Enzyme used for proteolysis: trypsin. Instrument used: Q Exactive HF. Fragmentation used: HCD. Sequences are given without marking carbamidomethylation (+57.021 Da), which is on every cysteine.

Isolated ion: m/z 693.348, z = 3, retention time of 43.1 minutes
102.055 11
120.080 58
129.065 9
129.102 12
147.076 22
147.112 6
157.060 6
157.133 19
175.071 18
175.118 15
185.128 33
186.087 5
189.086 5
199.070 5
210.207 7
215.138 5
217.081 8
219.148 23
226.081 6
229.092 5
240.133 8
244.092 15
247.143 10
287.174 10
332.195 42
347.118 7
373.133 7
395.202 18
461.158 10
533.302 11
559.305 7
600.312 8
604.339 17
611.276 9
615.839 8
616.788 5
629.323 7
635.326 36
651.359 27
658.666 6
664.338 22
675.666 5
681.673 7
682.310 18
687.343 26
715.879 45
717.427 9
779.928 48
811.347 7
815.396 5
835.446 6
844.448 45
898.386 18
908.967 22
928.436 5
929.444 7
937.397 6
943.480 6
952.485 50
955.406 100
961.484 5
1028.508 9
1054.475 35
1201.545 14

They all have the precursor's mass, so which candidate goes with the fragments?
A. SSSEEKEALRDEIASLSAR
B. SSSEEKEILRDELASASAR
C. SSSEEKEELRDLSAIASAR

Answer: A, SSSEEKEALRDEIASLSAR.

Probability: 99%
Fragment matches: 175.118 y1 +R | 533.302 y5 | 604.339 y6 +A | 717.427 y7 +I | 961.484 y9 +DE | 615.839 y11 2+ +LR | 651.359 y12 2+ +A | 715.879 y13 2+ +E | 779.928 y14 2+ +K | 844.448 y15 2+ +E | 908.967 y16 2+ +E | 952.485 y17 2+ +S | 635.326 y17 3+ | 664.338 y18 3+ +S | 175.071 b2 +SS | 616.788 b11 2+ | 943.480 y9-H2O | 835.446 y15-H2O 2+ | 157.060 b2-H2O | 244.092 b3-H2O | 373.133 b4-H2O | 147.076 a2 | 687.343 precursor-H2O 3+ | 102.055 immonium E